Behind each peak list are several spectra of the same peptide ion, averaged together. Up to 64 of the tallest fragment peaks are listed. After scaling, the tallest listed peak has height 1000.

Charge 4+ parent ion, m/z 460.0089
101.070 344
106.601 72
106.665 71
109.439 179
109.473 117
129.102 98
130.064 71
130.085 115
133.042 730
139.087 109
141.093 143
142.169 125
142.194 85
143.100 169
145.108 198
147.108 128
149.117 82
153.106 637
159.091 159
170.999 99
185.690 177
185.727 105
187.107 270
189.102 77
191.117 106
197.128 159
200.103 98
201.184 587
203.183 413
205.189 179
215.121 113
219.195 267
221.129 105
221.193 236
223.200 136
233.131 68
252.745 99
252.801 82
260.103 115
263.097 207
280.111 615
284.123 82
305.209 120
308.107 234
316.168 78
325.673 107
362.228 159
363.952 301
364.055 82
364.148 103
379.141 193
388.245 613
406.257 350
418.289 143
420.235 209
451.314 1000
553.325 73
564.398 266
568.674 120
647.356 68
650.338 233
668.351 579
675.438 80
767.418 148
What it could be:
1) [+304.2054]-TFDVC[+57.0215]FAQLK[+304.2054] (confident)
Molecular formula: C70[13C]14H133N19[15N]2O22S
Calculated mass: 1836.0065 Da
Share of listed intensity explained: 30%
Protein's organism: Arabidopsis thaliana
Order not fixed by the main ion series: C5-Q8
Fragment matches: imm Q (101.070) | imm C(cam) (133.042) | tag ion (305.209) | internal C[+57.0215]FA (379.141) | b1 (406.257) | y1 (451.314) | b2 (553.325) | y2 (564.398) | b3-H2O (650.338) | b3 (668.351) | b4 (767.418)

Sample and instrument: Sample source (organism): Arabidopsis thaliana. Ions fragmented via HCD.